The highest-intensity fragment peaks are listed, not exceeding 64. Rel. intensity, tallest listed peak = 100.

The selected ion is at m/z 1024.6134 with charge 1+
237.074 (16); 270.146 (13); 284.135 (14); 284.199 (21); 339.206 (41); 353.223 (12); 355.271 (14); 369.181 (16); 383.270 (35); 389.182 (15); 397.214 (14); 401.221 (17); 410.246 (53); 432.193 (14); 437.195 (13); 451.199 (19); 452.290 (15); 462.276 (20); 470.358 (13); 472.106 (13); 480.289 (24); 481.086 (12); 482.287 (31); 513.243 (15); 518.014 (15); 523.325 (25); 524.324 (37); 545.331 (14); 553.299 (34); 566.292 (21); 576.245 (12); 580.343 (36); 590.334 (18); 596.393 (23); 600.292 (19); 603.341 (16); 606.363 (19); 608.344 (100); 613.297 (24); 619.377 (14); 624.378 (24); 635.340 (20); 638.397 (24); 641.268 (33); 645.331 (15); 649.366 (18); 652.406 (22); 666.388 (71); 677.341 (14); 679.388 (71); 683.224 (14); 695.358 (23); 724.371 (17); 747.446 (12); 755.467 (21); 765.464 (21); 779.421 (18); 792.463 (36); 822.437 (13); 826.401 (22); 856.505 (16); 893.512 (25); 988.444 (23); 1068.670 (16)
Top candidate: APTPIQALTL - 0.99
Modifications: none
Elemental formula: C47H81N11O14
Calculated monoisotopic mass: 1023.5964 Da
Mass error: +9.4 ppm
Explained intensity: 37%
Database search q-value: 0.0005
Precursor neutral mass: 1023.606 Da
Order not fixed by the main ion series: A1-P2, P4-I5
Peak labels:
ion	m/z
b3	270.146
int(PIQ)	339.206
int(PIQA)	410.246
a5	452.290
b5-H2O	462.276
b5	480.289
int(PIQAL)	523.325
y5	545.331
a6	580.343
b6-H2O	590.334
b6	608.344
int(PIQALT)	624.378
b7	679.388
y7	755.467
b8	792.463
y8	856.505
b9	893.512

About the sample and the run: Species sampled: Homo sapiens. Recorded for this sample: material: pancreatic islets; clinical group: non-diabetic donor; treatment: none (untreated); extract: HLA class I-bound peptides (W6/32 immunoprecipitation). The samples were not digested with a protease. Instrument used: timsTOF SCP.